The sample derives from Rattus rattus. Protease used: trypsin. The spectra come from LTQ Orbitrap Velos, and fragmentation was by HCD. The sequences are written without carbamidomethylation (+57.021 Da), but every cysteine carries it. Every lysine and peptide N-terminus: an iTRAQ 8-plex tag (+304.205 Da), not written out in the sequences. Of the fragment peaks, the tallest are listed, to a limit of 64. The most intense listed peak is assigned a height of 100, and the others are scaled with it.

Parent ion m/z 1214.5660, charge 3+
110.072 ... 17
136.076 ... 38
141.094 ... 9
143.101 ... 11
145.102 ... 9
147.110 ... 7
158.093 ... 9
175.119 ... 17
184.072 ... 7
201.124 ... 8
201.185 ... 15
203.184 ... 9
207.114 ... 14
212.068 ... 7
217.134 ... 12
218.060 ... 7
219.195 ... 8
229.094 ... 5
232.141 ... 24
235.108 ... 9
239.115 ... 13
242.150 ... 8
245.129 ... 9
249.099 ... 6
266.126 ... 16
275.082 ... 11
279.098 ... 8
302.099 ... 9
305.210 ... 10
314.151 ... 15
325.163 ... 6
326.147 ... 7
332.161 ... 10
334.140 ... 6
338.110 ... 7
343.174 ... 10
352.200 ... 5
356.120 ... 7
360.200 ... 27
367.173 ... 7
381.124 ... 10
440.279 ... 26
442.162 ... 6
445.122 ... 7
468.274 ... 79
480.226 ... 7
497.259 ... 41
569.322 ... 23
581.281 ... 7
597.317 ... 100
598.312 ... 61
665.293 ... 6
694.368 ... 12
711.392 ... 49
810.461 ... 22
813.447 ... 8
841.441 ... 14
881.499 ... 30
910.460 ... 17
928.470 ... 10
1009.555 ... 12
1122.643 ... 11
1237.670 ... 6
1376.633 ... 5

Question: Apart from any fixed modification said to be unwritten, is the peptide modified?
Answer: None to report.

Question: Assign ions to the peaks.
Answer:
110.072  H immonium
136.076  Y immonium
158.093  y1-NH3
175.119  y1
207.114  internal FS-CO
217.134  internal PF-CO
218.060  internal CG
229.094  internal NN
232.141  y2
235.108  internal FS
239.115  internal TH
242.150  internal LQ
245.129  internal PF
266.126  internal HQ
275.082  internal NC
279.098  internal YD
302.099  internal ADD
305.210  whole tag
314.151  internal PFS-H2O
332.161  internal PFS
334.140  internal FAD
343.174  y3-NH3
352.200  internal LTH
360.200  y3
367.173  internal THQ
381.124  internal CGY
440.279  a1
442.162  internal YYD
468.274  b1
497.259  y4
569.322  a2
581.281  y5-NH3
597.317  b2
598.312  y5
665.293  internal PFSFAD
694.368  b3
711.392  y6
810.461  y7
813.447  a4
841.441  b4
881.499  y8
910.460  b5-H2O
928.470  b5
1009.555  y9
1122.643  y10
1237.670  y11
1376.633  b9

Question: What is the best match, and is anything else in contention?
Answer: YEPFSFADDIGSNNCGYYDLQAVLTHQGR (firm, 99%)

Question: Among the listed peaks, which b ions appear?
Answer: b1, b2, b3, b4, b5 and b9.

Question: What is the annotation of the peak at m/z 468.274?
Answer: The ion observed at m/z 468.274 is b1. It represents the first residue (Y), charge 1+.

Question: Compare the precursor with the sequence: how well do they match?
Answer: The error is -2.0 ppm relative to the theoretical m/z of 1214.5685.

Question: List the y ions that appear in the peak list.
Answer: y1, y2, y3, y4, y5, y6, y7, y8, y9, y10 and y11.